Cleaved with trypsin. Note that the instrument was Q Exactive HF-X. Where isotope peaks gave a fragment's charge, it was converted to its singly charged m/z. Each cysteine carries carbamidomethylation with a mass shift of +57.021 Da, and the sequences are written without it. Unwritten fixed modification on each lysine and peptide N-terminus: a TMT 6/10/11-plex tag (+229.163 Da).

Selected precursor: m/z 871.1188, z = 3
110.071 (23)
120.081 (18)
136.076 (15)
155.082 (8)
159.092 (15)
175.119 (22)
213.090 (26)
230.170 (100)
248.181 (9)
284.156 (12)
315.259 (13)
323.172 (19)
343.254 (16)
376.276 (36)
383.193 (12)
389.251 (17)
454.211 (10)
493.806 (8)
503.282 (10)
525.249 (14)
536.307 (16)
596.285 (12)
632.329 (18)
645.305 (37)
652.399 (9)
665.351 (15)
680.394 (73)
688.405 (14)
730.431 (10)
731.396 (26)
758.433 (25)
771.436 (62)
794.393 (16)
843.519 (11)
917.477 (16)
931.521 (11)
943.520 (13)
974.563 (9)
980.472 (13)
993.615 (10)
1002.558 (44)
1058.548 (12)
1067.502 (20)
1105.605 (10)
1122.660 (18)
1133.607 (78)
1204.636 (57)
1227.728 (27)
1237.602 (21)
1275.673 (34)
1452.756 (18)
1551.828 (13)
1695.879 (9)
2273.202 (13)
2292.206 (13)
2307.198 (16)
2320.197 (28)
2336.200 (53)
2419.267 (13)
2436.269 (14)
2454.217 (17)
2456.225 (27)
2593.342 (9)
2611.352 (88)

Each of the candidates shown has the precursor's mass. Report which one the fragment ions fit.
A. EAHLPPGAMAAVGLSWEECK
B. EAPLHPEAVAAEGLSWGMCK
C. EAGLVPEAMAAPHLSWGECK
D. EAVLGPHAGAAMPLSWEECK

Best fit: A

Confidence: 99%
Labelled peaks: cleaved tag (230.17), p (2611.35), b9 (1133.61), b4 (680.39), b10 (1204.64), b8 (1002.56), y1 (376.28), b11 (1275.67), Imm-H (110.07), y8 (1237.60), y6 (1067.50), internal-PPGA (323.17), y4 (794.39), y2 (536.31), y3 (665.35), Imm-W (159.09), y6-H2O(2+) (525.25), y5 (980.47), b3(2+) (284.16), b7 (931.52), internal-PPGAM (454.21), a9 (1105.61), a8 (974.56), a4 (652.40)